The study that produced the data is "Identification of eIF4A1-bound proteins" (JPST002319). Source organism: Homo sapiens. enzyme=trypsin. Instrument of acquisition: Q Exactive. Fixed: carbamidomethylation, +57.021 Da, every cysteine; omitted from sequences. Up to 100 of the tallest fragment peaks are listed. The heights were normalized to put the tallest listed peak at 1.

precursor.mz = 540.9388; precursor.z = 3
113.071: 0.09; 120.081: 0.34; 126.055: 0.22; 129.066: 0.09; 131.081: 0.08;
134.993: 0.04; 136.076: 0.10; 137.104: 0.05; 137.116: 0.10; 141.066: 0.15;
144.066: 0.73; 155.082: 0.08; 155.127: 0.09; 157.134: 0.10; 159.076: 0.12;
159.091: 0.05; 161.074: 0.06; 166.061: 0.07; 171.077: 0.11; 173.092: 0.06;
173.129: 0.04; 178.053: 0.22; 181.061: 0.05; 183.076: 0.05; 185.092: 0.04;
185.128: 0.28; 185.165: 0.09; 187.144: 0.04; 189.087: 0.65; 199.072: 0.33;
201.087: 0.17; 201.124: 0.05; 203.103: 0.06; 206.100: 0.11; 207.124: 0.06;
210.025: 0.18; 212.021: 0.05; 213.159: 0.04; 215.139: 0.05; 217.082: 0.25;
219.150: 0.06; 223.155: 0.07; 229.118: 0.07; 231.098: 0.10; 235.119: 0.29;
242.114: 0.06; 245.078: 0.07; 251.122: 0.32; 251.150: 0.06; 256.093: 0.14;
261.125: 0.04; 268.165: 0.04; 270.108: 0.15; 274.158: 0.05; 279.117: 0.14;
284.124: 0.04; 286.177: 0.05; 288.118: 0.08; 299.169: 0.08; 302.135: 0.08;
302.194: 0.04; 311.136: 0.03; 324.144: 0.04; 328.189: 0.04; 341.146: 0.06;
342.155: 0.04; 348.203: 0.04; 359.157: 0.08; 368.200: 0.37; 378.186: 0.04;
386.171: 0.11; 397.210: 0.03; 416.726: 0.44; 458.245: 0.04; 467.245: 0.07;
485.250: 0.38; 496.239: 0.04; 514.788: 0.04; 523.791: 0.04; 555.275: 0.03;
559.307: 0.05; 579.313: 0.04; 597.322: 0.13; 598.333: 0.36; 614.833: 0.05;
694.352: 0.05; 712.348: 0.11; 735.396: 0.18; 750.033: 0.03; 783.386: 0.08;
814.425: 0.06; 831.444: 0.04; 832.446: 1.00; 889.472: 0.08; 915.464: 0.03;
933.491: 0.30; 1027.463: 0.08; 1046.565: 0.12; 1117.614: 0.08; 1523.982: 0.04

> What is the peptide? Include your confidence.
1. DTGTEALTPHIWNR(+10.01), 99%

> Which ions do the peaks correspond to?
131.08 is int(TG-CO), 141.07 is int(TG-H2O), 159.08 is int(TG), 159.09 is immonium W, 173.09 is int(EA-CO), 183.08 is int(EA-H2O), 185.13 is y1, 187.14 is int(LT-CO), 189.09 is a2, 199.07 is b2-H2O, 201.09 is int(EA), 203.10 is int(TE-CO), 207.12 is int(PH-CO), 215.14 is int(LT), 217.08 is b2, 223.16 is int(HI-CO), 231.10 is int(TE), 235.12 is int(PH), 251.15 is int(HI), 256.09 is b3-H2O, 268.17 is int(ALT-H2O), 270.11 is int(GTE-H2O), 284.12 is int(TEA-H2O), 286.18 is int(ALT), 288.12 is int(GTE), 299.17 is y2, 302.14 is int(TEA), 348.20 is int(PHI), 359.16 is int(GTEA), 368.20 is y5++, 416.73 is y6++, 458.25 is y7-H2O++, 467.25 is y7++, 485.25 is y3, 514.79 is y8-H2O++, 523.79 is y8++, 559.31 is y9++, 598.33 is y4, 694.35 is y12-NH3++, 735.40 is y5, 832.45 is y6, 933.49 is y7, 1117.61 is y9

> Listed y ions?
y1, y2, y3, y4, y5, y6, y7, y8 and y9.

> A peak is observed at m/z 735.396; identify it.
That peak, m/z 735.396, is y5: the last 5 residues (HIWNR), charge 1+.

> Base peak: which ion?
The peak at m/z 832.446 is assigned to y6, which represents the last 6 residues (PHIWNR), charge 1+.

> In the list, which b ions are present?
b2.